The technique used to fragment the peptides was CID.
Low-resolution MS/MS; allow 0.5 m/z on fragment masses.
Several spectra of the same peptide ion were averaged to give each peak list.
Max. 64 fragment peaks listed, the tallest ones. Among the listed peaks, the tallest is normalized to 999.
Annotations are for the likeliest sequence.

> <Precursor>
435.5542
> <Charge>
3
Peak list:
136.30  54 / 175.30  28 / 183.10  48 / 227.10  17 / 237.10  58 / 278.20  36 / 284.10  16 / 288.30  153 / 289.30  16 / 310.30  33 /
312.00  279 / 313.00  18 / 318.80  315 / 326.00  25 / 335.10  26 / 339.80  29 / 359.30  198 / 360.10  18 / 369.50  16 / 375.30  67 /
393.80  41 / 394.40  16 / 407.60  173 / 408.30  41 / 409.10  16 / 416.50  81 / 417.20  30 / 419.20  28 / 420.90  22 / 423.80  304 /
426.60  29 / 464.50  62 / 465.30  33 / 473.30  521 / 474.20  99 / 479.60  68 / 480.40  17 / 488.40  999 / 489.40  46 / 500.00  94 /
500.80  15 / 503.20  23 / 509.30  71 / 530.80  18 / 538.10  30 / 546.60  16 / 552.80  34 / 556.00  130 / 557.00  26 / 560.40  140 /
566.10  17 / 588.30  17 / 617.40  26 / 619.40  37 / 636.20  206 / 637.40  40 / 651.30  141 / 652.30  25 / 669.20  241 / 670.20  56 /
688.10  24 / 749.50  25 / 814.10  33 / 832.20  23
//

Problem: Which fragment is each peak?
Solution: 288.30 (y2 +IR) | 359.30 (y3 +A) | 473.30 (y4 +N) | 636.20 (y5 +Y) | 318.80 (y5^2+) | 749.50 (y6 +I) | 375.30 (y6^2+) | 488.40 (y8^2+ +PE) | 552.80 (y9^2+ +E) | 556.00 (b5) | 669.20 (b6 +I) | 335.10 (b6^2+) | 832.20 (b7 +Y) | 416.50 (b7^2+) | 509.30 (b9^2+ +NA) | 183.10 (b2-H2O) | 312.00 (b3-H2O) | 651.30 (b6-H2O) | 407.60 (b7-H2O^2+) | 360.10 (y3 13C) | 474.20 (y4 13C) | 557.00 (b5 13C) | 652.30 (b6-H2O 13C) | 670.20 (b6 13C)

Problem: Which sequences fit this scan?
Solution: EAEPEIYNAIR
Chance of being right: 99%
Also possible: none found

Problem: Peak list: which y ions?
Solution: y2, y3, y4, y5, y6, y8 and y9.

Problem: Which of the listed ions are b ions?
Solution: b5, b6, b7 and b9.